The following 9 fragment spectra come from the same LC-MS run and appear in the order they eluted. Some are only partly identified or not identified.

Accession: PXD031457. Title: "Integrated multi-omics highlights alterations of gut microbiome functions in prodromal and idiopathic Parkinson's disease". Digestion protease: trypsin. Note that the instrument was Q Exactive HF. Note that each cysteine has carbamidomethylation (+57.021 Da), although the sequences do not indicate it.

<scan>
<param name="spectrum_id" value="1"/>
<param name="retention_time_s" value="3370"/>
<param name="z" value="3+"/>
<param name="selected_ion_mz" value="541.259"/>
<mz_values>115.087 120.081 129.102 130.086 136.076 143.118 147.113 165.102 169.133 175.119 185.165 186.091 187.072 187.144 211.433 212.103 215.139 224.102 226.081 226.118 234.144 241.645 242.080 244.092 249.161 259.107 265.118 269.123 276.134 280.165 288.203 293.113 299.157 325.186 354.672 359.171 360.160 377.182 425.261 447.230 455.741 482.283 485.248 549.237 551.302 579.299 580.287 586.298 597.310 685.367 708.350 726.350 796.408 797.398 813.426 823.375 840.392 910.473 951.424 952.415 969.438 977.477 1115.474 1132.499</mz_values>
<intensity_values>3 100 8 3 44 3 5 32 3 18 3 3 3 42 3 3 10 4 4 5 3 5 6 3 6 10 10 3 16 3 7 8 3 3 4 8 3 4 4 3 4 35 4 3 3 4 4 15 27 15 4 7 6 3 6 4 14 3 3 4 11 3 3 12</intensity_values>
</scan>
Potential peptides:
- FQTLYENEN[+0.9840]GHIR (prob. 0.99)
Explained intensity: 70% | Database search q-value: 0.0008
Peak identities:
175.119,y(1)
288.203,y(2)
425.261,y(3)
482.283,y(4)
241.645,y(4)²⁺
597.310,y(5)
299.157,y(5)²⁺
726.350,y(6)
840.392,y(7)
969.438,y(8)
1132.499,y(9)
276.134,b(2)
377.182,b(3)
580.287,y(5)-NH3
354.672,y(6)-H2O²⁺
823.375,y(7)-NH3
951.424,y(8)-H2O
952.415,y(8)-NH3
1115.474,y(9)-NH3
259.107,b(2)-NH3
359.171,b(3)-H2O
187.144,TL-CO internal
215.139,TL internal
226.081,EN-H2O internal
244.092,EN internal
265.118,YE-CO internal
293.113,YE internal
120.081,imm. F
136.076,imm. Y

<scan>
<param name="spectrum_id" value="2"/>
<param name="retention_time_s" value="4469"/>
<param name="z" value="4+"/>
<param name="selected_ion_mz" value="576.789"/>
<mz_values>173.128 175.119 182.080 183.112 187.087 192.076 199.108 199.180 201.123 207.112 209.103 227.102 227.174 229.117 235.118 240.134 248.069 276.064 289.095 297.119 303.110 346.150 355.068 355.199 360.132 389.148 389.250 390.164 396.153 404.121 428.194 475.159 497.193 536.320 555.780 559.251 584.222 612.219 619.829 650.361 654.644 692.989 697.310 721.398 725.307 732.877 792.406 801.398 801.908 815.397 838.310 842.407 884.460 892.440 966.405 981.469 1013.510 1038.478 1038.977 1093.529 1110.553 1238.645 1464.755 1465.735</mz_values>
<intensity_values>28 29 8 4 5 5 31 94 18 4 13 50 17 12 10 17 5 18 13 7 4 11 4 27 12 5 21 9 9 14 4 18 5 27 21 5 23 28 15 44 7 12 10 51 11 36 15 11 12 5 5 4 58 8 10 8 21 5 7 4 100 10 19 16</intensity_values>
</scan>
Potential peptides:
- LLDCQAHPEKPEYANFTIR via the M+2 peak (prob. 0.99)
Explained intensity: 77% | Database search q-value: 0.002
Peak identities:
175.119,y(1)
389.250,y(3)
536.320,y(4)
650.361,y(5)
721.398,y(6)
884.460,y(7)
1013.510,y(8)
1110.553,y(9)
555.780,y(9)²⁺
1238.645,y(10)
619.829,y(10)²⁺
1464.755,y(12)
732.877,y(12)²⁺
801.398,y(13)²⁺
1038.478,y(17)²⁺
227.174,b(2)
1093.529,y(9)-NH3
792.406,y(13)-H2O²⁺
892.440,y(15)-NH3²⁺
199.180,a(2)
199.108,PE-CO internal
201.123,LD-CO internal
209.103,AH internal
227.102,PE internal
229.117,LD internal
235.118,HP internal
248.069,DC-CO internal
276.064,DC internal
289.095,CQ internal
355.199,PEK internal
360.132,CQA internal
389.148,LDC internal
390.164,PEY internal
404.121,DCQ internal
475.159,DCQA internal
497.193,CQAH internal
1038.977,y(17)²⁺+i

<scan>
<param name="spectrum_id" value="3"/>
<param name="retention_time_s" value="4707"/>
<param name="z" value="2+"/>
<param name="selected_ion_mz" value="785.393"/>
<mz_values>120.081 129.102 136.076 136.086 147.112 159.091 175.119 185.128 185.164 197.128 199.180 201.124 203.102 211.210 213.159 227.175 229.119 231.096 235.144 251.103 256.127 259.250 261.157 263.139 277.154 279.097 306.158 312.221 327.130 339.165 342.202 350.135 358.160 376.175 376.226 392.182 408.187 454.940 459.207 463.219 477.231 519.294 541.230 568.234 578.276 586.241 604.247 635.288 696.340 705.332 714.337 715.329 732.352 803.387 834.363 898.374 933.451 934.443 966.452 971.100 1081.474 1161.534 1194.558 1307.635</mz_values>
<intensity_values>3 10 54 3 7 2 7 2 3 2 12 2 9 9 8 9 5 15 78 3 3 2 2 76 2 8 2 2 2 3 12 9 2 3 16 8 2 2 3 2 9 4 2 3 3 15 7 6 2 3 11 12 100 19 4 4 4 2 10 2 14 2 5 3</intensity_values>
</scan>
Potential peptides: no peptide assigned

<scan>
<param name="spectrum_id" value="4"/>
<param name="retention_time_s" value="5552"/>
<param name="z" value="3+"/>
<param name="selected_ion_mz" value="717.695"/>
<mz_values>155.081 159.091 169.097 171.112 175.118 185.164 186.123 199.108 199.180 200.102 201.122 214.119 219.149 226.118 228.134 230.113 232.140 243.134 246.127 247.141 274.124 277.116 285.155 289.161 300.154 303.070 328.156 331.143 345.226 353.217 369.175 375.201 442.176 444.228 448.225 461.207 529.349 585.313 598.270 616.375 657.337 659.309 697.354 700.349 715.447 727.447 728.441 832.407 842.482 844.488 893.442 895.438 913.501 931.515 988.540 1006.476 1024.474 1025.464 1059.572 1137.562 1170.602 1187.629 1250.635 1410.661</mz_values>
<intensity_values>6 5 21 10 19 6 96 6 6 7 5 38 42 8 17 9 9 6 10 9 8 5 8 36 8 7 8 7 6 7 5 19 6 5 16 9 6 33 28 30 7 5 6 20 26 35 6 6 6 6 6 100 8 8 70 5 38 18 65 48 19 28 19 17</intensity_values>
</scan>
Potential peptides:
- NVGGIEGLCIIEPTVHGDNR via the M+1 peak (prob. 0.99)
Explained intensity: 47% | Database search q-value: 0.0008
Peak identities:
175.118,y(1)
289.161,y(2)
461.207,y(4)
598.270,y(5)
895.438,y(8)
448.225,y(8)²⁺
1024.474,y(9)
1137.562,y(10)
1250.635,y(11)
1410.661,y(12)
214.119,b(2)
328.156,b(4)
1006.476,y(9)-H2O
186.123,a(2)
171.112,GI internal
199.108,PT internal
201.122,TV internal
228.134,GGI internal
243.134,IE internal
300.154,GIE internal
331.143,GLC internal
444.228,GLCI internal

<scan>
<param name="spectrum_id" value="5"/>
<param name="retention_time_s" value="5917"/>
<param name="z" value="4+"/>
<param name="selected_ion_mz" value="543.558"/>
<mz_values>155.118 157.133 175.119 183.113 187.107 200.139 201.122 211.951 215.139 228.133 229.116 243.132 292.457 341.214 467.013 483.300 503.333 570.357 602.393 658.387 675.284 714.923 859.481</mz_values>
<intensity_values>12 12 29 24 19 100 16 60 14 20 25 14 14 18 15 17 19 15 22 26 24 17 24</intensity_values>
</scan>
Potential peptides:
- NLIDASQLELEDKVVSIKR via the M+1 peak (prob. 0.90)
Explained intensity: 65% | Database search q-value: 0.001
Peak identities:
175.119,y(1)
503.333,y(4)
602.393,y(5)
658.387,y(11)²⁺
714.923,y(12)²⁺
228.133,b(2)
341.214,b(3)
200.139,a(2)
183.113,SI-H2O internal
187.107,VS internal
201.122,SI internal
215.139,LE-CO internal
229.116,ID internal
243.132,LE internal

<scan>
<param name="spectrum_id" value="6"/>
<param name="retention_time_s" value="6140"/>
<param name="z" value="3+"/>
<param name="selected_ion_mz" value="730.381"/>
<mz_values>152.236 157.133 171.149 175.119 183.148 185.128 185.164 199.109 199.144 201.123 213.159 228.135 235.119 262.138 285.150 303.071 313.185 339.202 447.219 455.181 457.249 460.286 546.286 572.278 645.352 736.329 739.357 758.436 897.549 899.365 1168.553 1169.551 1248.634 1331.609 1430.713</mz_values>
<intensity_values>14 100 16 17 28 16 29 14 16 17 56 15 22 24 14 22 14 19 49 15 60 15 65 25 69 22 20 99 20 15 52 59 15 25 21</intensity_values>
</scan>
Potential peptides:
- AIFTPHIDTGDYVIVVNADK via the M+1 peak (prob. 0.90)
Explained intensity: 65% | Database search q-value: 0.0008
Peak identities:
262.138,y(2)
447.219,y(4)
546.286,y(5)
645.352,y(6)
758.436,y(7)
185.128,b(2)
1168.553,b(11)
1331.609,b(12)
157.133,a(2)
171.149,VV-CO internal
185.164,VI-CO internal
199.144,VV internal
213.159,VI internal
235.119,PH internal
313.185,VVN internal
1169.551,b(11)+i

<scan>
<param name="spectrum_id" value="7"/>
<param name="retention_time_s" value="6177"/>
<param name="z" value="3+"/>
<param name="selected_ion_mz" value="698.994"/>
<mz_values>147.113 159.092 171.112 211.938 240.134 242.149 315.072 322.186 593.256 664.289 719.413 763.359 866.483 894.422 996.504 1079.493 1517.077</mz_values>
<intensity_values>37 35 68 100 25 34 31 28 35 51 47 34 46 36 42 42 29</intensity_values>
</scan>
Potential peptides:
- VAAISAADESVGEMVADAMEK via the M+1 peak (prob. 0.90)
Explained intensity: 47% | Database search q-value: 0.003
Peak identities:
147.113,y(1)
593.256,y(5)
664.289,y(6)
763.359,y(7)
894.422,y(8)
171.112,b(2)
242.149,b(3)
996.504,b(11)-H2O

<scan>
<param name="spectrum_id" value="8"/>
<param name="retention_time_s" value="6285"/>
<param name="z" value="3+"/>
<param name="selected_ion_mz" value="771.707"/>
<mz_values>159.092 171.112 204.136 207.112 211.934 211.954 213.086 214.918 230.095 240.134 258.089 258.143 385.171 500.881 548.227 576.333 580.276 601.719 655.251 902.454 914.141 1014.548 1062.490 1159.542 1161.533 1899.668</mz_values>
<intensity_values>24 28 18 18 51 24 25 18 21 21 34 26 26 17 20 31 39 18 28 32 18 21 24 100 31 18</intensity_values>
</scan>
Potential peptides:
- AVSFPDTAYSLPCYYAVTGTK via the M+2 peak (prob. 0.90)
Explained intensity: 59% | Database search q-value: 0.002
Peak identities:
576.333,y(6)
902.454,y(8)
1062.490,y(9)
1159.542,y(10)
580.276,y(10)²⁺
171.112,b(2)
258.143,b(3)
240.134,b(3)-H2O
213.086,PD internal
230.095,PC-CO internal
258.089,PC internal
385.171,PDTA internal
655.251,PCYYA internal

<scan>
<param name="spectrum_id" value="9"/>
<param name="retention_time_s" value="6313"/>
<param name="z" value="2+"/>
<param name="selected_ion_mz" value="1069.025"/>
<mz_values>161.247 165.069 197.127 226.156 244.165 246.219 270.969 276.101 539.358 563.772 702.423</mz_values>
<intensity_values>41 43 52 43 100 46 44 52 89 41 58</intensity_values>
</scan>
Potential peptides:
- M[+15.9949]QEEGIYVTGFYYPVVPK via the M+1 peak (prob. 0.60)
Peak identities:
244.165,y(2)
539.358,y(5)
702.423,y(6)
276.101,b(2)
226.156,y(2)-H2O
197.127,PV internal